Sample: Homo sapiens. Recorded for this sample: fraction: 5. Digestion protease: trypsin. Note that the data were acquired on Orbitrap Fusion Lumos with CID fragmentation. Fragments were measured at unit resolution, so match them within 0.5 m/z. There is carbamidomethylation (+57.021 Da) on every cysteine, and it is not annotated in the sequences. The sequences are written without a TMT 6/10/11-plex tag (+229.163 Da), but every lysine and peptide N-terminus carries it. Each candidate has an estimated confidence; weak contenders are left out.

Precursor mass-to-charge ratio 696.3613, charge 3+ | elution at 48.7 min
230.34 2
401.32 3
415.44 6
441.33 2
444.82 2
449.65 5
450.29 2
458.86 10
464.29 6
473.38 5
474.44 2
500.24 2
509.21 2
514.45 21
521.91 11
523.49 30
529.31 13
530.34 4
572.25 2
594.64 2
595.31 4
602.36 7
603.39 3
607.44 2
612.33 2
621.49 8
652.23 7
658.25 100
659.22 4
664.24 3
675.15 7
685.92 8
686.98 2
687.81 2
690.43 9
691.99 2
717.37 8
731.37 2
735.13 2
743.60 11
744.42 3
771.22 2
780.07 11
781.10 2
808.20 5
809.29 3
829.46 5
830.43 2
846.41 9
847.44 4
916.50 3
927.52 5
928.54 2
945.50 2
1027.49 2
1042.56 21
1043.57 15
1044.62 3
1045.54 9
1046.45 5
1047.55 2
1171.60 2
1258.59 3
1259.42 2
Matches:
#1 VAEYHSEPVEDEKP [99%]
Elemental formula: C87[13C]8H145N19[15N]2O31 | Calculated mass: 2086.0624 Da | Precursor error: -0.2 ppm | Intensity explained: 77% | Bonds covered: 9 of 13 | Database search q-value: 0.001 | Protein: Probable ATP-dependent RNA helicase DDX6 (DDX6, P26196) | Protein positions: 470-483 | Taxon: Homo sapiens | Cleavage: one end was not made by the enzyme | Order taken from the database: V1-E3, Y4-H5, E12-K13
Peak assignments:
mz,ion
602.36,y3
717.37,y4
846.41,y5
945.50,y6
1042.56,y7
521.91,y7 2+
1171.60,y8
1258.59,y9
780.07,y11 2+
529.31,b3
829.46,b5
916.50,b6
458.86,b6 2+
1045.54,b7
523.49,b7 2+
621.49,b9 2+
685.92,b10 2+
743.60,b11 2+
658.25,b13 3+
927.52,y6-H2O
1027.49,b7-H2O
514.45,b7-H2O 2+ or y11-H2O 3+
690.43,parent-H2O 3+
530.34,b3 13C
603.39,y3 13C
830.43,b5 13C
847.44,y5 13C
928.54,y6-H2O 13C
1043.57,y7 13C
1046.45,b7 13C
1259.42,y9 13C